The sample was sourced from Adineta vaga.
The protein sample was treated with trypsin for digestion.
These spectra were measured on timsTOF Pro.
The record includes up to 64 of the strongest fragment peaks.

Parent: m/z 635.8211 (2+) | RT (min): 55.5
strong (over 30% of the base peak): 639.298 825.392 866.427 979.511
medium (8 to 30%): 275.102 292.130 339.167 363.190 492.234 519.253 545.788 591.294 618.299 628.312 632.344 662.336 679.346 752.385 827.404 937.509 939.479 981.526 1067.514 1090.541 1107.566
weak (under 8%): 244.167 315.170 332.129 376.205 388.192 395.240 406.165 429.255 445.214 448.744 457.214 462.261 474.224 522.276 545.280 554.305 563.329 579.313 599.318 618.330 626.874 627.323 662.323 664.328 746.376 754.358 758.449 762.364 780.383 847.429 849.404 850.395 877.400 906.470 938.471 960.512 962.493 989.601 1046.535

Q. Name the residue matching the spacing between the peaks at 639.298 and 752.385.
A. Difference 113.087, in line with leucine or isoleucine (L/I) (residue mass 113.084).

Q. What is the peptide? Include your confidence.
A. YQLNLFEESK - very strong

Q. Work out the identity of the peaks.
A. {"b2-NH3": 275.10, "b2": 292.13, "y3": 363.19, "b3-NH3": 388.19, "int(FEE)": 406.17, "y4-H2O": 474.22, "y4": 492.23, "b4": 519.25, "y9-H2O(2+)": 545.28, "b5": 632.34, "y5": 639.30, "y6": 752.39, "y7-NH3": 849.40, "y7": 866.43, "y8-NH3": 962.49, "y8": 979.51, "y9-NH3": 1090.54, "y9": 1107.57}

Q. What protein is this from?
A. Uncharacterized protein (KXQ929_LOCUS52984, A0A820RA60, Adineta steineri), residues 97 to 106.

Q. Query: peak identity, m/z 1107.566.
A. Identity of m/z 1107.566: y9 - the last 9 residues (QLNLFEESK), charge 1+.

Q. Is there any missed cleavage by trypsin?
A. Missed cleavages: none.

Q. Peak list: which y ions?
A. y3, y4, y5, y6, y7, y8 and y9.